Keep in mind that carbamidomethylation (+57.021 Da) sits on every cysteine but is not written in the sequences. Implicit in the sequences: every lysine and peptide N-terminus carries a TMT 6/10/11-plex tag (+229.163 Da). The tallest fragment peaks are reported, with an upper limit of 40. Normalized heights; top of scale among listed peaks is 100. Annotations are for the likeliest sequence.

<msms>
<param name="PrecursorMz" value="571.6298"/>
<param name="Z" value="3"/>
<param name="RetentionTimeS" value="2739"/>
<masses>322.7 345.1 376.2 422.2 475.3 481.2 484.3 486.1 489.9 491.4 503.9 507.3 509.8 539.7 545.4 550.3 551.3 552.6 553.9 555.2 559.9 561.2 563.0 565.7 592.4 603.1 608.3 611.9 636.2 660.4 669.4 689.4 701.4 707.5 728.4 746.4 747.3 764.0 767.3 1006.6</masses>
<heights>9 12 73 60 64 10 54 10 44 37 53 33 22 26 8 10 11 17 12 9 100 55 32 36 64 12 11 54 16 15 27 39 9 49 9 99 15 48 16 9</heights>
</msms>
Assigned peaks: 376.2 y_1 +K, 491.4 y_2 +D, 592.4 y_3 +T, 707.5 y_4 +D, 484.3 y_6²⁺ +PY, 545.4 b_3 +SID, 746.4 b_5 +SN, 422.2 b_6²⁺ +P, 1006.6 b_7 +Y, 503.9 b_7²⁺, 561.2 b_8²⁺ +D, 611.9 b_9²⁺ +T, 669.4 b_10²⁺ +D, 728.4 b_5-H2O, 660.4 b_10-H2O²⁺, 565.7 prec-H2O³⁺, 747.3 b_5 M+1
Candidate peptides:
  SIDSNPYDTDK 99%
Mods: only the fixed ones; Molecular formula: C68[13C]8H119N15[15N]2O27; Calculated monoisotopic mass: 1711.8670 Da; Mass error: +0.3 ppm; Backbone bonds with an ion: 7 of 10; Protein: Vesicle-fusing ATPase (NSF, P46459); Position in protein: 106-116; Neutral mass: 1711.868 Da

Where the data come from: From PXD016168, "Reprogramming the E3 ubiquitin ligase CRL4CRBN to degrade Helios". Sample organism: Homo sapiens. Recorded for this sample: run type: fraction series; strain: Jurkat; material: cells; health: T-cell acute lymphoblastic leukemia cell line; time: 4 hours; tmt channels: vehicle (DMSO) x3, ALV1 1 µM, ALV2 1 µM; fraction: 22. The sample was digested using trypsin. Note that the data were acquired on Orbitrap Fusion Lumos with CID fragmentation. Fragment tolerance: 0.5 m/z.